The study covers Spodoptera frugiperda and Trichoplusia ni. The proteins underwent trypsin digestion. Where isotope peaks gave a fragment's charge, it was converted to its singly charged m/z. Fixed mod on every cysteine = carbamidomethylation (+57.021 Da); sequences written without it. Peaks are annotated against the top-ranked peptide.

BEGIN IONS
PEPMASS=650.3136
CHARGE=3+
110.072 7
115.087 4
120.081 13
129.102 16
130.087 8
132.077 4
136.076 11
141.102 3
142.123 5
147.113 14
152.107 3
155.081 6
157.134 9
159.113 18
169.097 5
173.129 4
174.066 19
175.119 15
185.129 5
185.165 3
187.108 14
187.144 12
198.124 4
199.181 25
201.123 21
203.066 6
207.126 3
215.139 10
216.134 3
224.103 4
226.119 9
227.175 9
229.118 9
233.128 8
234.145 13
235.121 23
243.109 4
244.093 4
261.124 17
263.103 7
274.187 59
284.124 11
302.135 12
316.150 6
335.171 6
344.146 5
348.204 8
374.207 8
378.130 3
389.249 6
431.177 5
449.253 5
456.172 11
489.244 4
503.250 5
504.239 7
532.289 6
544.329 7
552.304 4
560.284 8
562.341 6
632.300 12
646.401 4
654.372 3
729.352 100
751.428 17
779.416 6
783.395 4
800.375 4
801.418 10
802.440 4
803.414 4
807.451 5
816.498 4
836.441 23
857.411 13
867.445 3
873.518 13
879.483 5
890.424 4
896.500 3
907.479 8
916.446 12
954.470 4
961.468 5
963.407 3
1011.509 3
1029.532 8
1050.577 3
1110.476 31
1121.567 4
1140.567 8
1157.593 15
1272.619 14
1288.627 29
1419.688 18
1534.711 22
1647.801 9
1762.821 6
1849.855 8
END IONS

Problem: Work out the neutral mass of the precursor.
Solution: First m/z − 1.00728, then × 3: 1947.919 Da.

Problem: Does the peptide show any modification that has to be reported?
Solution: No, none.

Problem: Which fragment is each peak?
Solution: 147.11: y1 +K | 234.15: y2 +S | 801.42: y7 | 916.45: y8 +D | 1029.53: y9 +I | 1157.59: y10 +Q | 1272.62: y11 +D | 1419.69: y12 +F | 1534.71: y13 +D | 1647.80: y14 +I | 1762.82: y15 +D | 1849.86: y16 +S | 187.11: b2 +VS | 302.14: b3 +D | 129.10: y1-H2O | 130.09: y1-NH3 | 216.13: y2-H2O | 1140.57: y10-NH3 | 169.10: b2-H2O | 284.12: b3-H2O | 159.11: a2 | 316.15: int(SDI) | 344.15: int(DID) | 378.13: int(DFD) | 431.18: int(SDID) | 120.08: F immonium

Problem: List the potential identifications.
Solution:
#1 VSDIDFDQIDRPEGQSK | 99%

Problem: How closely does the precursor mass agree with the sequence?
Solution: Calculated m/z 650.3131 implies an error of +0.8 ppm.

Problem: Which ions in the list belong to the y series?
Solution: y1, y2, y7, y8, y9, y10, y11, y12, y13, y14, y15 and y16.

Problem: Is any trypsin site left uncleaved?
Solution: The peptide contains none.

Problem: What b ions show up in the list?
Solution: b2 and b3.